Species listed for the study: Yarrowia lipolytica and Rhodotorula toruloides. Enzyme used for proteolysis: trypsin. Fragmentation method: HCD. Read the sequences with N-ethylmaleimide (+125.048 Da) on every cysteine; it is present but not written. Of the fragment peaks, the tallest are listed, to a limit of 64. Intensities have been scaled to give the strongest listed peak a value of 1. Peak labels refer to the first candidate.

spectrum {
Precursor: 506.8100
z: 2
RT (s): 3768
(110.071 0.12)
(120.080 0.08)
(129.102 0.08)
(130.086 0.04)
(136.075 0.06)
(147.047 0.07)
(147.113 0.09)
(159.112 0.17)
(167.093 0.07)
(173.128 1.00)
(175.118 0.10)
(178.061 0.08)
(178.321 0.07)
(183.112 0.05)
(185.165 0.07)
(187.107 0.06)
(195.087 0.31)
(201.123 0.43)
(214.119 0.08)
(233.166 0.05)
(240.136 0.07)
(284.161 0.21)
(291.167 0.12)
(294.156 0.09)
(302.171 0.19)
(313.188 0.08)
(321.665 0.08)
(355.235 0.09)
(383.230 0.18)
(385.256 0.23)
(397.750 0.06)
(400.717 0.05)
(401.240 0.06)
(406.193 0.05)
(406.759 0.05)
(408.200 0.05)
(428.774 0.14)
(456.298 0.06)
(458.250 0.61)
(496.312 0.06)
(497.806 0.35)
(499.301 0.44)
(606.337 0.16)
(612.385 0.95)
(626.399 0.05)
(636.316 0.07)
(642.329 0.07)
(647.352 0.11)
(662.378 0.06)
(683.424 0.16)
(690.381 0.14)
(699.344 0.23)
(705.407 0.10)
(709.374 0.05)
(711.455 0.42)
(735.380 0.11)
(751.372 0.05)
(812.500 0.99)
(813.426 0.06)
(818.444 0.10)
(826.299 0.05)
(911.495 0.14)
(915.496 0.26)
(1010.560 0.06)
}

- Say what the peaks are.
  175.12: y1, 385.26: y3, 499.30: y4, 612.39: y5, 711.46: y6, 812.50: y7, 406.76: y7^2, 201.12: b2, 302.17: b3, 401.24: b4, 397.75: y7-H2O^2, 183.11: b2-H2O, 284.16: b3-H2O, 383.23: b4-H2O, 496.31: b5-H2O, 173.13: a2, 497.81: prec-H2O^2

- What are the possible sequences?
  - SLTVLNPLR [0.99]

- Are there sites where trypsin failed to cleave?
  No missed cleavages.

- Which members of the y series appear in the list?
  y1, y3, y4, y5, y6 and y7.

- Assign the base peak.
  The ion observed at m/z 173.128 is a2. It represents the first 2 residues (SL), charge 1+, minus CO.

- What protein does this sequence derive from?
  Protein YIP (RHTO0S_08e08262g, A0A061B3A1, Rhodotorula toruloides), residues 108 to 116; number of other genes with the same peptide: 2.